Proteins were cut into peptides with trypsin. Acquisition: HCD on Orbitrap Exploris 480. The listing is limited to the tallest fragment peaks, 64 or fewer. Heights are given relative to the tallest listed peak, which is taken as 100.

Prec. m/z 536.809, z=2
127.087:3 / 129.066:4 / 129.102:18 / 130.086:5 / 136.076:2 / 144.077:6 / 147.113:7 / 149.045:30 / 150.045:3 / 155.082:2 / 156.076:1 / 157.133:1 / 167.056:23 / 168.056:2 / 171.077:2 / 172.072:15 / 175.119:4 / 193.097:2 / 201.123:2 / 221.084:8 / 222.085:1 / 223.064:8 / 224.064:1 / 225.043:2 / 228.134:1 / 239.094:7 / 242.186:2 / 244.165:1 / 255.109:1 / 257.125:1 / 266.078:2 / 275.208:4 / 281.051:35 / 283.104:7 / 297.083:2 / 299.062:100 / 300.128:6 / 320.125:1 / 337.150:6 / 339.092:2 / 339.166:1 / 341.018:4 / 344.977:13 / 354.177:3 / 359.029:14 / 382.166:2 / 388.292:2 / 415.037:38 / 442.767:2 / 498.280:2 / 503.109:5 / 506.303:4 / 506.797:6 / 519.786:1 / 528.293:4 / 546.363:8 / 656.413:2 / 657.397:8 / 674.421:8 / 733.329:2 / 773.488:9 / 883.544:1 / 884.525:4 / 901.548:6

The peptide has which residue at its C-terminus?
It is lysine (K).

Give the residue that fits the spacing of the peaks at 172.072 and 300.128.
The step is 128.056; glutamine (Q) has residue mass 128.059 and matches it.

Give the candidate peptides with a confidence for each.
#1 (carb)-QQVQGTLKK (probable, 85%)
#2 another sequence or form (outside chance, 15%)

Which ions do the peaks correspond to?
129.102 [y1-H2O+]; 130.086 [y1-NH3+]; 144.077 [a1+]; 147.113 [y1+]; 172.072 [b1+]; 275.208 [y2+]; 283.104 [b2-NH3+]; 300.128 [b2+]; 388.292 [y3+]; 442.767 [y8-NH3++]; 528.293 [precursor-NH3++]; 546.363 [y5+]; 656.413 [y6-H2O+]; 657.397 [y6-NH3+]; 674.421 [y6+]; 773.488 [y7+]; 883.544 [y8-H2O+]; 884.525 [y8-NH3+]; 901.548 [y8+]

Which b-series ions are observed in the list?
b1 and b2.

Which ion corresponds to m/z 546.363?
The identity of the m/z 546.363 peak is y5+: the last 5 residues (GTLKK), charge 1+.